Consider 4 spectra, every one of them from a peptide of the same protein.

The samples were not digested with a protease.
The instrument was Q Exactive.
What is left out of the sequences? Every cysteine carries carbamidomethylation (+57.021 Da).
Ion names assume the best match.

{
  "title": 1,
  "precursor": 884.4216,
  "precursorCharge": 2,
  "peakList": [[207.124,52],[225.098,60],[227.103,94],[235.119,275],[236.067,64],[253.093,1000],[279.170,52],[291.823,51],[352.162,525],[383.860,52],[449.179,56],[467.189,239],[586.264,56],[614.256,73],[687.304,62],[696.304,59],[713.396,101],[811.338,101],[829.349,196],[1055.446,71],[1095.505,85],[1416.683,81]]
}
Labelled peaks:
  279.170 y2+
  713.396 y6+
  1416.683 y12+
  253.093 b2+
  352.162 b3+
  467.189 b4+
  614.256 b5+
  829.349 b7+
  1055.446 b9+
  449.179 b4-H2O+
  811.338 b7-H2O+
  225.098 a2+
  586.264 a5+
  207.124 internal PH-CO
  227.103 internal PE
  235.119 internal PH
Likeliest peptide: DHVDFSQPEPHTVLF
Conf.: confident

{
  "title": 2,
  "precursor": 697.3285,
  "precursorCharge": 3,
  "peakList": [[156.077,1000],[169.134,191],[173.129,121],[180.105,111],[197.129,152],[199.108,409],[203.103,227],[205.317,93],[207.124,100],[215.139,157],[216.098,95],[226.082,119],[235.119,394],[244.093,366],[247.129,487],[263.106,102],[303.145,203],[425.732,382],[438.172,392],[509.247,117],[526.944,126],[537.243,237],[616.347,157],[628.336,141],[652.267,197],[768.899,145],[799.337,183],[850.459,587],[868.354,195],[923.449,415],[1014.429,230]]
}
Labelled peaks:
  156.077 y1+
  303.145 y2+
  616.347 y5+
  850.459 y7+
  425.732 y7++
  438.172 b4+
  537.243 b5+
  652.267 b6+
  799.337 b7+
  1014.429 b9+
  868.354 b8-H2O+
  509.247 a5+
  207.124 internal PH-CO
  216.098 internal SQ
  235.119 internal PH
  244.093 internal QD
Likeliest peptide: GQDHVDFSQPEPHTVLFH
Conf.: confident

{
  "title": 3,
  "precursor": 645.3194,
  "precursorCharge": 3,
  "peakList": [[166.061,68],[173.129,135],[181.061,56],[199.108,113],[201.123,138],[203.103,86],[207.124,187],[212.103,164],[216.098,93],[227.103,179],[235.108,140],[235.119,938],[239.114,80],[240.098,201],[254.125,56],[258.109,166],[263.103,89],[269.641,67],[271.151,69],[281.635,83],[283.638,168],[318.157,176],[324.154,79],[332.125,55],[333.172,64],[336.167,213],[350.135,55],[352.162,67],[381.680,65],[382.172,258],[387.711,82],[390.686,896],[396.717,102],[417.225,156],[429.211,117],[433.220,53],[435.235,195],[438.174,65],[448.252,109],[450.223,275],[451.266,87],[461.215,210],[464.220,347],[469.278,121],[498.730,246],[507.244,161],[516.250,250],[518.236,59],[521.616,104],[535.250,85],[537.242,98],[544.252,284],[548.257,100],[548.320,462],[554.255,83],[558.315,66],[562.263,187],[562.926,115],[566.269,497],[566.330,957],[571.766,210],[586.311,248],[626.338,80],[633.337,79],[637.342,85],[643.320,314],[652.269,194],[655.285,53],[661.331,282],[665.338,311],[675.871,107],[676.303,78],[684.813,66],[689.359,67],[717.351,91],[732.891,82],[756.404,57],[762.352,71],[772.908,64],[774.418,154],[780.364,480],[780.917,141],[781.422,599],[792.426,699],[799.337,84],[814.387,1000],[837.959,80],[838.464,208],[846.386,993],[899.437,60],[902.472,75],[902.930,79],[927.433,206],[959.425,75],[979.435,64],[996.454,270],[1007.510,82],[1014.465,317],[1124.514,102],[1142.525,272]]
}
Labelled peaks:
  469.278 y4+
  566.330 y5+
  792.426 y7+
  396.717 y7++
  1007.510 y9+
  429.211 b4+
  566.269 b5+
  283.638 b5++
  665.338 b6+
  333.172 b6++
  780.364 b7+
  390.686 b7++
  927.433 b8+
  464.220 b8++
  1014.465 b9+
  1142.525 b10+
  571.766 b10++
  684.813 b12++
  451.266 y4-H2O+
  548.320 y5-H2O+
  774.418 y7-H2O+
  387.711 y7-H2O++
  902.472 y8-H2O+
  548.257 b5-H2O+
  762.352 b7-H2O+
  381.680 b7-H2O++
  382.172 b7-NH3++
  996.454 b9-H2O+
  498.730 b9-H2O++
  1124.514 b10-H2O+
  676.303 b12-NH3++
  637.342 a6+
  899.437 a8+
  173.129 internal TV-CO
  199.108 internal PE-CO
  201.123 internal TV
  207.124 internal PH-CO
  216.098 internal SQ
  227.103 internal PE
  235.108 internal FS
  235.119 internal PH
  239.114 internal HT
  263.103 internal DF
  318.157 internal PHT-H2O
  324.154 internal PEP
  332.125 internal DFS-H2O
  336.167 internal PHT
  350.135 internal DFS
  352.162 internal DHV
  435.235 internal PHTV
  438.174 internal GQDH
  461.215 internal PEPH
  562.263 internal PEPHT
  661.331 internal PEPHTV
Likeliest peptide: KGQDHVDFSQPEPHTVL
Conf.: confident

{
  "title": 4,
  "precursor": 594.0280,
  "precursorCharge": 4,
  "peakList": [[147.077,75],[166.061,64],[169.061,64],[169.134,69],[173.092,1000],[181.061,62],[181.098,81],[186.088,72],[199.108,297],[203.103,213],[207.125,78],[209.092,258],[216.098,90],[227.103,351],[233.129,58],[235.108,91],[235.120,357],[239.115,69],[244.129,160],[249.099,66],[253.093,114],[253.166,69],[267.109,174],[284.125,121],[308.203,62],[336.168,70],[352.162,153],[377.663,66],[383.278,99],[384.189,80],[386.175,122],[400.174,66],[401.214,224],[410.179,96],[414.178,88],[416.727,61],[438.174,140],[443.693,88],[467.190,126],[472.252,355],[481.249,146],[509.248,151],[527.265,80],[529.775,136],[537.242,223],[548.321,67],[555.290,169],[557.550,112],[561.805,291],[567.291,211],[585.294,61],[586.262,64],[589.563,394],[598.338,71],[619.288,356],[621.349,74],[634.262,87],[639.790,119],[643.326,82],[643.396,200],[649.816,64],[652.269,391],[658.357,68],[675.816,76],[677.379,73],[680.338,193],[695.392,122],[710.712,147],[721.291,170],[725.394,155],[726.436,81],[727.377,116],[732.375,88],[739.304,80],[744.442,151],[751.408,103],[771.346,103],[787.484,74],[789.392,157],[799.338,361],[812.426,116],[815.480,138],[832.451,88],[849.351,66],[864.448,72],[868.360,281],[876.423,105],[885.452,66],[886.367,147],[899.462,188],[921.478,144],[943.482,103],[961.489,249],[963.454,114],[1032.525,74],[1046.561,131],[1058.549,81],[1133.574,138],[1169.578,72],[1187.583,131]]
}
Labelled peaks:
  173.092 y2+
  586.262 y5+
  899.462 y8+
  1133.574 y10+
  567.291 y10++
  680.338 y12++
  186.088 b2+
  438.174 b4+
  537.242 b5+
  652.269 b6+
  799.338 b7+
  400.174 b7++
  886.367 b8+
  443.693 b8++
  284.125 y3-H2O+
  169.061 b2-NH3+
  634.262 b6-H2O+
  868.360 b8-H2O+
  410.179 a4+
  509.248 a5+
  771.346 a7+
  336.168 internal PHT
  352.162 internal DHV
  414.178 internal FHE
  467.190 internal DHVD
  527.265 internal LFHE
  548.321 internal PHTVL
  695.392 internal PHTVLF
Likeliest peptide: GQDHVDFSQPEPHTVLFHEPG
Conf.: confident

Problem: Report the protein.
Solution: Semaphorin-7A (Sema7a, Q9QUR8, Mus musculus).

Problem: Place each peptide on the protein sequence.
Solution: KGQDHVDFSQPEPHTVL (59-75), GQDHVDFSQPEPHTVLFH (60-77), GQDHVDFSQPEPHTVLFHEPG (60-80), DHVDFSQPEPHTVLF (62-76).

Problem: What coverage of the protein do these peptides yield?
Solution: 22 of 664 residues covered (3%).